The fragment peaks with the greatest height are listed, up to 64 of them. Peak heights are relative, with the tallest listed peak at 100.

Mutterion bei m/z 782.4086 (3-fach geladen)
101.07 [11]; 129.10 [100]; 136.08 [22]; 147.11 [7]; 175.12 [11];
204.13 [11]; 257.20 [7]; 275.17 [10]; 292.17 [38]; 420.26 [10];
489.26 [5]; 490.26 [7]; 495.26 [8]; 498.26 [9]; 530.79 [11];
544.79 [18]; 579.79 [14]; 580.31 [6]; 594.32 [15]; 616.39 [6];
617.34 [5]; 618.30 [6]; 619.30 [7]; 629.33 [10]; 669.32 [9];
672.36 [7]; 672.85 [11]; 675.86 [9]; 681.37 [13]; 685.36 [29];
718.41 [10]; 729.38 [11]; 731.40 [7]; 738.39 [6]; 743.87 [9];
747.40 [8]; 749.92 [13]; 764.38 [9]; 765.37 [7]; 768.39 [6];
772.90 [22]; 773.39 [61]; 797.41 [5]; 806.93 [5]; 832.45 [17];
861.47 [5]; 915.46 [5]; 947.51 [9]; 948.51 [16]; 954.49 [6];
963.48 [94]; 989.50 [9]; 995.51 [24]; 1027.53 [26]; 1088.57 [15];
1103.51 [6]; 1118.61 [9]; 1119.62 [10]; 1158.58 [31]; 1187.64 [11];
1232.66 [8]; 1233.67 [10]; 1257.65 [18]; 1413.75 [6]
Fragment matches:
147.11: y1
204.13: y2
275.17: y3
731.40: y7
832.45: y8
995.51: y9
498.26: y9^2
1158.58: y10
579.79: y10^2
1257.65: y11
629.33: y11^2
806.93: y16^2
963.48: y19^2
1027.53: y20^2
685.36: y20^3
292.17: b2
420.26: b3
989.50: b10
495.26: b10^2
1088.57: b11
544.79: b11^2
1187.64: b12
594.32: b12^2
675.86: b13^2
129.10: y1-18
489.26: y9-18^2
954.49: y19-18^2
915.46: b9-17
257.20: internal KK
136.08: Imm-Y
Top candidate: YKKPTDGAAGVVYYTDKNVAGK
Estimated probability: 99%
Modified residues: none | Theoretical neutral mass: 2344.2063 Da | Intensity explained: 62% | Bond coverage: 12 of 21

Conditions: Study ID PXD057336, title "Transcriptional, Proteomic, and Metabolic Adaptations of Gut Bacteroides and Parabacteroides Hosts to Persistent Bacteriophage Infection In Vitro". For digestion, trypsin was used. Mass spectrometer: Orbitrap Exploris 480. Fragmentation method: HCD.